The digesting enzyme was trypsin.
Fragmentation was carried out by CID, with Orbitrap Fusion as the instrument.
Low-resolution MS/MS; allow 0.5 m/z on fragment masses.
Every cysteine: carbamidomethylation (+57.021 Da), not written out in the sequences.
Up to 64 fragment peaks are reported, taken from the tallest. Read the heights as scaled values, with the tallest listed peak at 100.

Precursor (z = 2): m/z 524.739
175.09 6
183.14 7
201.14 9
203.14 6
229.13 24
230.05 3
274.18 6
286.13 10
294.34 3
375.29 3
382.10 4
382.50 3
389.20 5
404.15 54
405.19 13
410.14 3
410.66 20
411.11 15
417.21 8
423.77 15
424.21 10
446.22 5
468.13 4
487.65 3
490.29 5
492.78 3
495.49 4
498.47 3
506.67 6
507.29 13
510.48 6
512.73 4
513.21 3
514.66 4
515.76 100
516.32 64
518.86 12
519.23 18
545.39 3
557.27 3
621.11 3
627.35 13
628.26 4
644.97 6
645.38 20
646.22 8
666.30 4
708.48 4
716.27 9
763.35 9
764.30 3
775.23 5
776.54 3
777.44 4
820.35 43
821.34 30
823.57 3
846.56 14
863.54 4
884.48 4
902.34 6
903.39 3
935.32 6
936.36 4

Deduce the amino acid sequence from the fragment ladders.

Precursor m/z 524.739, charge 2+, neutral mass 1047.463 Da.

Starting from water plus a proton (19.018), the y series reads from the C-terminus:
y(n) 404.15: +385.13 = a gap, left open
y(n) 519.23: +115.08 = D
y(n) 666.30: +147.07 = F
y(n) 763.35: +97.05 = P
y(n) 820.35: +57.00 = G
y(n) 935.32: +114.97 = D
Remainder from the last y ion to MH+: 113.15 = L/I

b ions, from the N-terminus, starting at a proton (1.007):
b2 229.13: +228.12 = maybe D + L/I, or E + V, or M + P, or N + N; order not shown
b3 286.13: +57.00 = G
b(n) 645.38: +359.25 = a gap, left open
b(n) 902.34: +256.96 = maybe A + W, or C(+57.02) + P, or E + K/Q, or R + T; order not shown
Taking water and the last b ion from MH+ leaves 128.12 = K/Q

From these steps alone: LDGPFD[256.96](K/Q). L = Leu or Ile.

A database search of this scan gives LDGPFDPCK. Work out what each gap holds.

PC(+57.02) accounts for the 256.96 gap (calc. 257.083).
Total: 1047.470 Da calculated, 1047.463 Da from the precursor.

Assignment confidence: confident
Marked peaks:
ion	m/z
prec-H2O 2+	515.76
y(3)	404.15
y(7)	820.35
b(2)	229.13
y(7) 2+	410.66
b(6)	645.38
y(4)	519.23
y(3) 13C	405.19
b(6)-H2O	627.35
b(3)	286.13
y(6)	763.35
a(2)	201.14
b(6) 13C	646.22
y(8)	935.32
b(8)	902.34
b(6)-H2O 13C	628.26
y(8) 13C	936.36
y(5)	666.30
b(8) 13C	903.39
y(6) 13C	764.30